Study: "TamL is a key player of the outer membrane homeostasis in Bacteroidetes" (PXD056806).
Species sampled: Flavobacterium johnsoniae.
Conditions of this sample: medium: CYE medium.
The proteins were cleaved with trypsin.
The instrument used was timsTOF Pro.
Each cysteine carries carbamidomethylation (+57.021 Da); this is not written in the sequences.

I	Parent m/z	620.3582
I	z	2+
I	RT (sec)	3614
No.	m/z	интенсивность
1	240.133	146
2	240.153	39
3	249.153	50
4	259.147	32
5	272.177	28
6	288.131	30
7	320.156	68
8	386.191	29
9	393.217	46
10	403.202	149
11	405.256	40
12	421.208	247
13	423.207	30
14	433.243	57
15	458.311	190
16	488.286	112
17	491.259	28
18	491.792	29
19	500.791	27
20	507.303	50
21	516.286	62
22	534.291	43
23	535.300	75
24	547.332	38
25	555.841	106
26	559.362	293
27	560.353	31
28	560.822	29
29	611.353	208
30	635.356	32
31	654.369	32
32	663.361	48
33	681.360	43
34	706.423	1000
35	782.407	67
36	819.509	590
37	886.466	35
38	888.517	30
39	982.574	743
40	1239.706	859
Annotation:
ion	m/z
y4	458.311
y5 +T	559.362
y6 +F	706.423
y7 +I	819.509
y8 +Y	982.574
y8++	491.792
y9++ +K	555.841
b3 +EKY	421.208
b4 +I	534.291
b5 +F	681.360
b6 +T	782.407
y9-NH3++	547.332
b2-H2O	240.133
b3-H2O	403.202
b4-H2O	516.286
b5-H2O	663.361
a3	393.217
precursor-H2O++	611.353
precursor	1239.706
Best match: EKYIFTGIIR
ID confidence: very strong, 99%
Also possible: none
Elemental formula: C59H94N14O15
Mass error: -0.4 ppm
Intensity explained: 85%
Bond coverage: 6 of 9
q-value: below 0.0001
Protein: TonB-linked outer membrane protein, SusC/RagA family (SAMN05444388_101374, A0A1M5GE35)
Residues: 602-611
Species: Flavobacterium johnsoniae
Measured neutral mass: 1238.702 Da
Order not shown by the fragments: G7-R10